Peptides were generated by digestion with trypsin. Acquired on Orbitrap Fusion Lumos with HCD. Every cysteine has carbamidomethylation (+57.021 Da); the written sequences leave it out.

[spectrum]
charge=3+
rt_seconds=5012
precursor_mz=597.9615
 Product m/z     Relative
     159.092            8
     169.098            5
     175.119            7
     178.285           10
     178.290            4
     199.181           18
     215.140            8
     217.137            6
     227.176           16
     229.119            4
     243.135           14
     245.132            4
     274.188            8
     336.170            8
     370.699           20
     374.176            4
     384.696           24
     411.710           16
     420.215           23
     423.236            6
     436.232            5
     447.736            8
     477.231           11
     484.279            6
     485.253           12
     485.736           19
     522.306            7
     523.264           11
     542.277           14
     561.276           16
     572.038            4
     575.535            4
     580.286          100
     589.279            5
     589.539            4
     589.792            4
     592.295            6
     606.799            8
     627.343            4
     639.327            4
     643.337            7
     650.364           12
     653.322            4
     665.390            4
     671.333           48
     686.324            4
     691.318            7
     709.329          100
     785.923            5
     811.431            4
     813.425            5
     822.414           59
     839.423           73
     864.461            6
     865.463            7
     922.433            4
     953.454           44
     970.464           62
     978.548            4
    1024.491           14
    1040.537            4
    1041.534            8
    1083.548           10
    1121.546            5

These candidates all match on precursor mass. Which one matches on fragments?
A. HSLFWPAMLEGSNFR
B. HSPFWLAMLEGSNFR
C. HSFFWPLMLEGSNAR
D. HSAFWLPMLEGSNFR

HSLFWPAMLEGSNFR, choice A.

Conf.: confident, 99%
Explained peaks: 159.092 imm W; 169.098 int. PA; 175.119 y(1)+; 215.140 int. LE-CO; 217.137 int. ML-CO; 243.135 int. LE; 245.132 int. ML; 336.170 b(5)++; 374.176 int. MLE; 384.696 b(6)++; 411.710 y(7)++; 420.215 b(7)++; 436.232 y(3)+; 477.231 y(8)++; 485.253 b(4)+; 485.736 b(8)++; 523.264 y(4)+; 542.277 b(9)++; 561.276 y(10)++; 580.286 y(5)+; 606.799 b(10)++; 643.337 a(5)+; 653.322 b(5)-H2O+; 671.333 b(5)+; 691.318 y(6)-H2O+; 709.329 y(6)+; 811.431 a(7)+; 822.414 y(7)+; 839.423 b(7)+; 953.454 y(8)+; 970.464 b(8)+; 1024.491 y(9)+; 1083.548 b(9)+; 1121.546 y(10)+